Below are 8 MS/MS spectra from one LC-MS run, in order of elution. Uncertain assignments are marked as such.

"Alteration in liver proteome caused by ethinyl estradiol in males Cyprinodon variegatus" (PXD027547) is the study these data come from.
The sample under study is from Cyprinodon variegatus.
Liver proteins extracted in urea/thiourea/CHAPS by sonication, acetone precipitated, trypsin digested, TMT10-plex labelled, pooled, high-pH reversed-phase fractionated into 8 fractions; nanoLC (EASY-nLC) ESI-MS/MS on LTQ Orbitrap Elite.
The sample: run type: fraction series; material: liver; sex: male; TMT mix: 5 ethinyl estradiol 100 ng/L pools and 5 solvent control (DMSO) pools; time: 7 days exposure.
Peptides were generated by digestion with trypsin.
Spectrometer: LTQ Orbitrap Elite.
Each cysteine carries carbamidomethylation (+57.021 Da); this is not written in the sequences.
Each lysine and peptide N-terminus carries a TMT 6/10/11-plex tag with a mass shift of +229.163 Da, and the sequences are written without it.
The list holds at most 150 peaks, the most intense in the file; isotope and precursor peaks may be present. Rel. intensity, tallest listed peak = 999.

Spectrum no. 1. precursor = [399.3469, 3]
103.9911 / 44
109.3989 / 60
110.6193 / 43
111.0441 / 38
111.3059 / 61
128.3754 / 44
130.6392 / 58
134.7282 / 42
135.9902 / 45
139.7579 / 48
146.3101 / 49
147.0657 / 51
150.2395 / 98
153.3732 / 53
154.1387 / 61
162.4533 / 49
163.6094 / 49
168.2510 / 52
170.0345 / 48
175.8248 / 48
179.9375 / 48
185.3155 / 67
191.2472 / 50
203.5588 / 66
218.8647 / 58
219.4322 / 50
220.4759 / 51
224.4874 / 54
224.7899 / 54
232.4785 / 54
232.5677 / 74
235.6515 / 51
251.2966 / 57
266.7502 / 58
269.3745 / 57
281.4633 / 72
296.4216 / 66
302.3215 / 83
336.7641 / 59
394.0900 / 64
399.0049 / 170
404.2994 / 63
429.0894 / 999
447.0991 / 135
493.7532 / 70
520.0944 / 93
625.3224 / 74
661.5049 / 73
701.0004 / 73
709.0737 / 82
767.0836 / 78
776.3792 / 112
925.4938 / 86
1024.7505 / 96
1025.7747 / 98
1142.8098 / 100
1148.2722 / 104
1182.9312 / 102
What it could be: unidentified

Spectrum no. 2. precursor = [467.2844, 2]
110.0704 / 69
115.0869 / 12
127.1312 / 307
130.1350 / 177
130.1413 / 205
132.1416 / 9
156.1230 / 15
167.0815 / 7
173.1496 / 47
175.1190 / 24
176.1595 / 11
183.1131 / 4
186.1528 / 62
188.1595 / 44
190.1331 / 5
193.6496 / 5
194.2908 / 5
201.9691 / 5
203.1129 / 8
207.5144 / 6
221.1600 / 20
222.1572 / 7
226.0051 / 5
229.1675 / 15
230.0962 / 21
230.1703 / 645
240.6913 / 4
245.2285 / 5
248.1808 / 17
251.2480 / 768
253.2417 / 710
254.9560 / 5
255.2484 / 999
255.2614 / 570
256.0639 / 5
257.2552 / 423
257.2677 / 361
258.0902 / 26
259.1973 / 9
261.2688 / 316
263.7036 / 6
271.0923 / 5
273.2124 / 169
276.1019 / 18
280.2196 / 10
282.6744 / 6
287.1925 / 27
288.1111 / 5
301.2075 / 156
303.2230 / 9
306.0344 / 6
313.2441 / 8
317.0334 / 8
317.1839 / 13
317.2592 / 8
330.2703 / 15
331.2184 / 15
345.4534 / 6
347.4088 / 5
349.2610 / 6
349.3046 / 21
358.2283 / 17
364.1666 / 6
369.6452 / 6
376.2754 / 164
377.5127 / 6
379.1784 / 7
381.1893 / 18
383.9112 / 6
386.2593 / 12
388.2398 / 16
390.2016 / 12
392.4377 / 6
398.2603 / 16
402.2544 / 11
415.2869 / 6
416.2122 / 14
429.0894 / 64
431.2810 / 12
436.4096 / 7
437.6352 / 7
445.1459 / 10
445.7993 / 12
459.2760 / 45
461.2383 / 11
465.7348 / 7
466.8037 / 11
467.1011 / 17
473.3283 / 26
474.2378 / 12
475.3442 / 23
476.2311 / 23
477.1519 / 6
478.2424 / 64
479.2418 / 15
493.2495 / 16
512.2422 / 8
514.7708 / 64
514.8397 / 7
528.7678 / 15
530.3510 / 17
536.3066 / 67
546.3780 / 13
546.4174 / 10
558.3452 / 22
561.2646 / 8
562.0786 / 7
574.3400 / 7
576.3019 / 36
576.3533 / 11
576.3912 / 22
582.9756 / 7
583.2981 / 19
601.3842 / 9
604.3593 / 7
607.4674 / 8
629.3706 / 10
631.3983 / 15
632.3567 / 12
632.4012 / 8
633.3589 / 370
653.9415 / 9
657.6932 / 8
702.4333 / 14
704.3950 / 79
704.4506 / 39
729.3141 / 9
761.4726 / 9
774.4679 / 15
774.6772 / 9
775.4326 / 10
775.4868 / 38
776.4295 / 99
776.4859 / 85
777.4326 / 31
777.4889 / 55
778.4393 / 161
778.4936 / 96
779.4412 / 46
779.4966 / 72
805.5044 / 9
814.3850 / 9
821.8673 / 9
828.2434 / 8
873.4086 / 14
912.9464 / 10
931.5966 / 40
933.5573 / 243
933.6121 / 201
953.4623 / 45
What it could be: unknown

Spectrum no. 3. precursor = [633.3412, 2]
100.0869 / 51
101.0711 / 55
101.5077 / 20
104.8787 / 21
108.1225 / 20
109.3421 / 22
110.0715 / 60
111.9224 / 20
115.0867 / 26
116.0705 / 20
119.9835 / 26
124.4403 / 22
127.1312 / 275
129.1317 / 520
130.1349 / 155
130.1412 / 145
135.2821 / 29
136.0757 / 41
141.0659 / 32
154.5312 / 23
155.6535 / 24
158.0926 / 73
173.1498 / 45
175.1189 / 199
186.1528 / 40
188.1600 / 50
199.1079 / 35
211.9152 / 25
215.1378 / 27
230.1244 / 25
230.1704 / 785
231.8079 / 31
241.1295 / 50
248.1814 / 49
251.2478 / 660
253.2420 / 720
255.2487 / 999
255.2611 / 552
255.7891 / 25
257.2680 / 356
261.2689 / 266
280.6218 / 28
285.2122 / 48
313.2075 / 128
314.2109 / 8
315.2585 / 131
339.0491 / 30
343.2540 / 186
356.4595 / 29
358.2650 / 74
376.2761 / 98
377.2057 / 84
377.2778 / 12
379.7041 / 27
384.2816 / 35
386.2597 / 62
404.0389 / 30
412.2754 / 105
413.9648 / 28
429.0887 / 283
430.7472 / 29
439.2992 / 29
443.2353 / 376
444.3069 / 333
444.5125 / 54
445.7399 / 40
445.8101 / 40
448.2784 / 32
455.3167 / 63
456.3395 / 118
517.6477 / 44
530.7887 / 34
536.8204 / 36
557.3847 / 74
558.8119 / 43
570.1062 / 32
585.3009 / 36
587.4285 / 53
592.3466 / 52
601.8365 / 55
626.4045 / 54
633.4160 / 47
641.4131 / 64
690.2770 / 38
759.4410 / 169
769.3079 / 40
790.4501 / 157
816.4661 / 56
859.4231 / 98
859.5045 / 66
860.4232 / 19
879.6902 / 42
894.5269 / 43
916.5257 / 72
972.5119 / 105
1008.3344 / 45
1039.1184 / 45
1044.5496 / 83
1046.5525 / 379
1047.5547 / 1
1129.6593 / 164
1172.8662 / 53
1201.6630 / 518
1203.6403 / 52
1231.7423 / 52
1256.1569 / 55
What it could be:
1. LLTSDGQM(ox)R 65%
Interpreted peaks:
ion	m/z
immonium Q	101.0711
reporter ion	127.1312
reporter ion	129.1317
reporter ion	130.1349
reporter ion	130.1412
y1-NH3	158.0926
y1	175.1189
intact tag	230.1704
a1	315.2585
b1	343.2540
y4-CH4SO	443.2353
b2	456.3395
b3	557.3847
b4-H2O	626.4045
b5	759.4410
b6	816.4661
y8-CH4SO	859.4231
y8-CH4SO+i	860.4232

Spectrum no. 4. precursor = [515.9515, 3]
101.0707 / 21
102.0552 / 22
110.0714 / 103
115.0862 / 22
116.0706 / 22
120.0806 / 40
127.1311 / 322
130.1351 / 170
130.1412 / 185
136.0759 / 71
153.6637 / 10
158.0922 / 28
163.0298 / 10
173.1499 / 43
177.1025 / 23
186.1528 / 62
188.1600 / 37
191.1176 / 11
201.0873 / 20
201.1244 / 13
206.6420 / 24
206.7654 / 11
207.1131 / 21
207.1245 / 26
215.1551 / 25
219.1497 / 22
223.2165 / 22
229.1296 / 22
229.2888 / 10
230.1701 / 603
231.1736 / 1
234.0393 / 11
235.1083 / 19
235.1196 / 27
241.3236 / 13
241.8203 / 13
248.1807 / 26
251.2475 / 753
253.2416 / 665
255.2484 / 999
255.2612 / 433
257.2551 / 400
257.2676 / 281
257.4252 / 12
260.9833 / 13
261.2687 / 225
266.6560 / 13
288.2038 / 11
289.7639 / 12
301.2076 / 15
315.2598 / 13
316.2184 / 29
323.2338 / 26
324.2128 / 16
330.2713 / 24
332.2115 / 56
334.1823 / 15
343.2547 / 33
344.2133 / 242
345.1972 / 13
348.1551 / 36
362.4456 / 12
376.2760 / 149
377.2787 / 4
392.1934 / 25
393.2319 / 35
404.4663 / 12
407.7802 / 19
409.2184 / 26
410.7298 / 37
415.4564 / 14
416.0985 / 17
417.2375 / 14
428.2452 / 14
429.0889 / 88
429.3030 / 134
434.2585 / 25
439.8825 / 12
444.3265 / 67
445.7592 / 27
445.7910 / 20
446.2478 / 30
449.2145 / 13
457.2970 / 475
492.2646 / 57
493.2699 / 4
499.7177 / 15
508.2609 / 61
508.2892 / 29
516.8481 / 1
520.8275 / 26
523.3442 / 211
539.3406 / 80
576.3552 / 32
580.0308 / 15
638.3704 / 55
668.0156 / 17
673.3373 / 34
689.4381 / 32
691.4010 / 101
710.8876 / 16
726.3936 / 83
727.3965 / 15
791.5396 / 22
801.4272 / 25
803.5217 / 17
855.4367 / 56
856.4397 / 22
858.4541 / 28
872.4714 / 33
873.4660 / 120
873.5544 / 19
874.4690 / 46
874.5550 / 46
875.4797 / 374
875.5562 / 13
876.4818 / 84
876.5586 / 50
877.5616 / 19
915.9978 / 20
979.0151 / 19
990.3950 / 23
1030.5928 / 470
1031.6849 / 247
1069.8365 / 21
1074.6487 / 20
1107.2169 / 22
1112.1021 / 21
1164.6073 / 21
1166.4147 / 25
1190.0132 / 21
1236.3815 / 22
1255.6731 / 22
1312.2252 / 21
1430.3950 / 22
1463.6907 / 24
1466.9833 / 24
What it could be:
1. NIPHEAFVYAR 90%
Calculated monoisotopic mass: 1544.8303 Da
Matched intensity: 26%
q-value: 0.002
Interpreted peaks:
ion	m/z
immonium E	102.0552
immonium H	110.0714
immonium F	120.0806
reporter ion	127.1311
reporter ion	130.1351
reporter ion	130.1412
immonium Y	136.0759
y1-NH3	158.0922
y2-NH3	229.1296
intact tag	230.1701
intact tag+i	231.1736
a1	316.2184
b1	344.2133
y3-NH3	392.1934
y3	409.2184
b5(2+)	410.7298
a2	429.3030
b6(2+)	446.2478
b2	457.2970
y4	508.2892
y6	726.3936
y6+i	727.3965
y7	855.4367
y7+i	856.4397

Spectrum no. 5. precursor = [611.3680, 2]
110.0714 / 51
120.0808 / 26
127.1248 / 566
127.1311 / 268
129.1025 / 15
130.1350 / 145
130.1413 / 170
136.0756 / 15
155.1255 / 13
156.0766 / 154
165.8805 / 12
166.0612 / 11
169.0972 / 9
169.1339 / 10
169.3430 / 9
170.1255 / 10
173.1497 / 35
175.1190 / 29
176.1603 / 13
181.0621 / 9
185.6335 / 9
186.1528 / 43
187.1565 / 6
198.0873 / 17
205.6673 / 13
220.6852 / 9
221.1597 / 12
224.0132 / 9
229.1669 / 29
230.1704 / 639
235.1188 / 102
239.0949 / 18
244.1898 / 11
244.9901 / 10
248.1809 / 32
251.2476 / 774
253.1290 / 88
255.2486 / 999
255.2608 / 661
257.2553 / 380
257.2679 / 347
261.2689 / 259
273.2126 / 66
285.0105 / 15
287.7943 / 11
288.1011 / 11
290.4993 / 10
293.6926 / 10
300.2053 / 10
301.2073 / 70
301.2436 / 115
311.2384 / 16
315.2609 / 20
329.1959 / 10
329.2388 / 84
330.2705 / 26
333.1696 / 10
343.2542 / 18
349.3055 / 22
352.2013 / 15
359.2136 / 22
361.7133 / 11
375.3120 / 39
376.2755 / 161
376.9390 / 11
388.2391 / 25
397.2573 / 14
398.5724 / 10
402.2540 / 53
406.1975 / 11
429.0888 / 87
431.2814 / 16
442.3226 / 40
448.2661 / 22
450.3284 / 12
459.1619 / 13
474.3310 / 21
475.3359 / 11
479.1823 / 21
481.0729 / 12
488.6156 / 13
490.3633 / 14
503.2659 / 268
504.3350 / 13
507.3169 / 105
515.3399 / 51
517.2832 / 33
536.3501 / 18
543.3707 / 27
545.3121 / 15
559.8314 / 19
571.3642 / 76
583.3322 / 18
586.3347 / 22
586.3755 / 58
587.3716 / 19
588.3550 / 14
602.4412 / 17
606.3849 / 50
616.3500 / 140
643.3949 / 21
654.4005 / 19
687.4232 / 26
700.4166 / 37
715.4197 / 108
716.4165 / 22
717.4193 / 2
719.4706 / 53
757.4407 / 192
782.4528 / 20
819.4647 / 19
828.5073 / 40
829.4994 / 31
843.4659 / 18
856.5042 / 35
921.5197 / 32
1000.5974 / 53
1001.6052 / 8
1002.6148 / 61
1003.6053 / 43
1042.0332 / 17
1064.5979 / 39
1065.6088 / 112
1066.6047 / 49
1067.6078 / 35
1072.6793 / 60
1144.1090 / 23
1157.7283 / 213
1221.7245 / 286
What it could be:
1. ASDLVMK 75%
Interpreted peaks:
ion	m/z
reporter ion	127.1248
reporter ion	127.1311
reporter ion	130.1350
reporter ion	130.1413
intact tag	230.1704
a1	273.2126
b1	301.2073
y1	376.2755
b2	388.2391
b3	503.2659
y2	507.3169
a4	588.3550
y3	606.3849
b4	616.3500
a5	687.4232
b5	715.4197
b5+i	716.4165
b5+2i	717.4193
y4	719.4706
y6	921.5197
precursor	1221.7245

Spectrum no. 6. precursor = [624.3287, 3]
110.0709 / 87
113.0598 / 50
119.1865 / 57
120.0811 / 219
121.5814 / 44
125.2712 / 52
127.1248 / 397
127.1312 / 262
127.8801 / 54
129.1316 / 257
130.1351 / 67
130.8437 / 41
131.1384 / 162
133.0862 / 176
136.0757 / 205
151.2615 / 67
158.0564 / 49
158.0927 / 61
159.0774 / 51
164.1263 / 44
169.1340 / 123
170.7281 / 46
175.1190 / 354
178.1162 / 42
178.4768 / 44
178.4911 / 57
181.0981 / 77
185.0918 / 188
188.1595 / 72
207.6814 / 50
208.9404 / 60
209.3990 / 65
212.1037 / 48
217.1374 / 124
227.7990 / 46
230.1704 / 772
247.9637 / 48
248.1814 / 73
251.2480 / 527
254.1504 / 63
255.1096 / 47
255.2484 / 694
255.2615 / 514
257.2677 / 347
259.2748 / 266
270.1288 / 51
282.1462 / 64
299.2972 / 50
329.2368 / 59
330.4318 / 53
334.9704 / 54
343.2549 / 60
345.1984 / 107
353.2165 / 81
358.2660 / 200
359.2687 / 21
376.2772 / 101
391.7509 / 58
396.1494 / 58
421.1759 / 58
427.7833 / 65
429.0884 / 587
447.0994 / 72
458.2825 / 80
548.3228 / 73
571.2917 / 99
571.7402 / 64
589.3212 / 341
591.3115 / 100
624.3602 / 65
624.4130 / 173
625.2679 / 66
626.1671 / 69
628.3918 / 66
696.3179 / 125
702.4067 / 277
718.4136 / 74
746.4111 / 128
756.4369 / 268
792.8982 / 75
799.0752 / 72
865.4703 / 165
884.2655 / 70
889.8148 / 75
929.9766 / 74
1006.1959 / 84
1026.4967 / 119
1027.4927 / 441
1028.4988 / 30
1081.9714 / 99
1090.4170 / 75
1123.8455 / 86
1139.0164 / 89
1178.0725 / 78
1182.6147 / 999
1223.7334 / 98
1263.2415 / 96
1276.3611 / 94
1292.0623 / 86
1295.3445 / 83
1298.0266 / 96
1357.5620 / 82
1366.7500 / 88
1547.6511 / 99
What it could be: unassigned

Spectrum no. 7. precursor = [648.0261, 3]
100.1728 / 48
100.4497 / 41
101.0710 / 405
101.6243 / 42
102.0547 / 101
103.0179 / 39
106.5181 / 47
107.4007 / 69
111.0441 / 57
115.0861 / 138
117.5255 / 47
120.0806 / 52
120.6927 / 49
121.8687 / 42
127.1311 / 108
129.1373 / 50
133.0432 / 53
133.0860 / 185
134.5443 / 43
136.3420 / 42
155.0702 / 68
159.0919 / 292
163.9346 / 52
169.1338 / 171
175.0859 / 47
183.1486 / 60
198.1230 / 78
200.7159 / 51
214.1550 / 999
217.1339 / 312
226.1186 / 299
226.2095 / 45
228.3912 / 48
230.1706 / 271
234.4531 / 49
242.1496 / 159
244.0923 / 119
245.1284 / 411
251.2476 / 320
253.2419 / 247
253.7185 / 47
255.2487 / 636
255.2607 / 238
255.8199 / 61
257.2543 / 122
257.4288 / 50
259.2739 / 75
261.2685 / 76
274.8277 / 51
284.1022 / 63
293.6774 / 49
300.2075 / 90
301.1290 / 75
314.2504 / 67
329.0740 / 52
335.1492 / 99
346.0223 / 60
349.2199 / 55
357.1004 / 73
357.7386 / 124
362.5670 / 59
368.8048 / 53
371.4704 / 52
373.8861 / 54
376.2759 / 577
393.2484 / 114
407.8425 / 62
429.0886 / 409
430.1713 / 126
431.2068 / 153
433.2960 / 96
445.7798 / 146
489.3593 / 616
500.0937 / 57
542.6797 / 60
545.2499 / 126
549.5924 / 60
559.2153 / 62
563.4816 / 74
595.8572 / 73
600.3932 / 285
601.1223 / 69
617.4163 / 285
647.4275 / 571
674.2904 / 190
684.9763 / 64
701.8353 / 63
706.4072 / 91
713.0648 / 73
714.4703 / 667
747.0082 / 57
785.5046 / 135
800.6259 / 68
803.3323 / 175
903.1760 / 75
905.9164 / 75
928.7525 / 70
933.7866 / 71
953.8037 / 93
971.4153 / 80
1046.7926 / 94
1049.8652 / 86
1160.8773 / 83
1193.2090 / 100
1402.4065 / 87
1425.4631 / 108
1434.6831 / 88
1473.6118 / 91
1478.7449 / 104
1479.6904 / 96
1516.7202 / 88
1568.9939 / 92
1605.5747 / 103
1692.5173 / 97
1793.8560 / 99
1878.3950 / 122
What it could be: no reliable match

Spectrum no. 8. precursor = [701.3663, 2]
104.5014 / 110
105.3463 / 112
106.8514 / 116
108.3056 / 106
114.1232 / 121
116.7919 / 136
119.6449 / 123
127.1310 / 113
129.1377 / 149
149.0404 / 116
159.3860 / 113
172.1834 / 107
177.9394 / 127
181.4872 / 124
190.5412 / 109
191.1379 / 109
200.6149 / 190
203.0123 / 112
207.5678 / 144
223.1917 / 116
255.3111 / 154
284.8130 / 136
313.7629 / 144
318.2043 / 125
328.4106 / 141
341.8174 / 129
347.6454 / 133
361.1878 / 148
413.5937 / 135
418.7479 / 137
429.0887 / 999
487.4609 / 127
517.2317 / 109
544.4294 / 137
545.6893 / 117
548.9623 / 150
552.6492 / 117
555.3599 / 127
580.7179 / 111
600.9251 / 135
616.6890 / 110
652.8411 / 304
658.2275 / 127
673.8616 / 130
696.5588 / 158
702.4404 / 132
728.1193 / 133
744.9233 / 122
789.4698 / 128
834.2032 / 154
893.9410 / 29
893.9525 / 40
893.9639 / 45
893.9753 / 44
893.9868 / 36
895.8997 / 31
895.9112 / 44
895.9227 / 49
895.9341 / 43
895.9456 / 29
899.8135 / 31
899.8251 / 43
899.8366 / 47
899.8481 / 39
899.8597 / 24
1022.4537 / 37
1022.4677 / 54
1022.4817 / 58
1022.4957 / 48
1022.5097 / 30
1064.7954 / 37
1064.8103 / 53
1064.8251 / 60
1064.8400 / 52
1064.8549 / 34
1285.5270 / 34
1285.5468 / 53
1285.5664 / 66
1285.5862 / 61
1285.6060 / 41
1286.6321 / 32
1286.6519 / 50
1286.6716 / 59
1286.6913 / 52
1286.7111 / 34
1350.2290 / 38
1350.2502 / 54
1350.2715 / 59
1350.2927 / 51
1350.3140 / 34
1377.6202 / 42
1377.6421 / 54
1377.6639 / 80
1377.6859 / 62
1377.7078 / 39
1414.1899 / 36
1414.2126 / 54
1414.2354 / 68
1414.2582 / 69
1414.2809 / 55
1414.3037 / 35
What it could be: none found